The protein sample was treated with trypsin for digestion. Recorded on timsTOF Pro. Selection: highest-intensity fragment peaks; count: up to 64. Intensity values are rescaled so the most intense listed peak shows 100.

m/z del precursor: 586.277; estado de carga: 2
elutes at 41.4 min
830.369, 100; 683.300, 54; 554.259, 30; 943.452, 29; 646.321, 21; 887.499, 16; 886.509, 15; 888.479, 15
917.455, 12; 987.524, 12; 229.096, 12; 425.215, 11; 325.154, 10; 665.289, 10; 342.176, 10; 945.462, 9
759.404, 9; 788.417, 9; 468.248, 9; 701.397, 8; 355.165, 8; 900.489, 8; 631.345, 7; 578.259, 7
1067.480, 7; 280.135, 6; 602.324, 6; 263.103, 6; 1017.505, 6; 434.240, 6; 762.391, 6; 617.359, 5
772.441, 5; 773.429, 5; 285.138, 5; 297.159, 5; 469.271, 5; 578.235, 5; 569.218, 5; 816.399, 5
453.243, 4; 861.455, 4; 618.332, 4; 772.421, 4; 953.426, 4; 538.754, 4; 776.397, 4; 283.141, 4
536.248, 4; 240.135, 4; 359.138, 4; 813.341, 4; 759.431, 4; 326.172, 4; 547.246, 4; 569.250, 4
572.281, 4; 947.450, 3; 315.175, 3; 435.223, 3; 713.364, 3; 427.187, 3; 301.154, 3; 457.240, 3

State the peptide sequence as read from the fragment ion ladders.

The uncharged mass of the precursor at m/z 586.277 (2+) is 1170.539 Da.

y series, C-terminal end first, starting from the mass of water plus a proton (19.018):
y ion 425.215: +406.197 = a gap, left open
y ion 554.259: +129.044 = E
y ion 683.300: +129.041 = E
y ion 830.369: +147.069 = F
y ion 943.452: +113.083 = L/I
Subtracting the last y ion from MH+: 228.09 = perhaps D + L/I, or E + V, or M + P, or N + N (order unknown)

Reading the b ions from the N-terminus, with a proton (1.007) as the start:
b2 229.096: +228.089 = perhaps M + P, or N + N (order unknown)
b3 342.176: +113.080 = L/I

Together the steps give {228.089}LFEE{406.197}, with each open stretch written as its mass. Each L may be isoleucine.

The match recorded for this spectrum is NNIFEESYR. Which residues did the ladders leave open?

- NN: calculated 228.086, observed 228.089
- SYR: calculated 406.196, observed 406.197
Whole peptide: calculated 1170.531 Da, measured 1170.539.

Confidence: 0.99
Labelled peaks: {"y(3)": 425.215, "y(4)": 554.259, "y(5)": 683.300, "y(6)": 830.369, "y(7)": 943.452, "b(2)": 229.096, "b(3)": 342.176, "y(4)-H2O": 536.248, "y(5)-H2O": 665.289, "y(6)-NH3": 813.341, "b(3)-NH3": 325.154}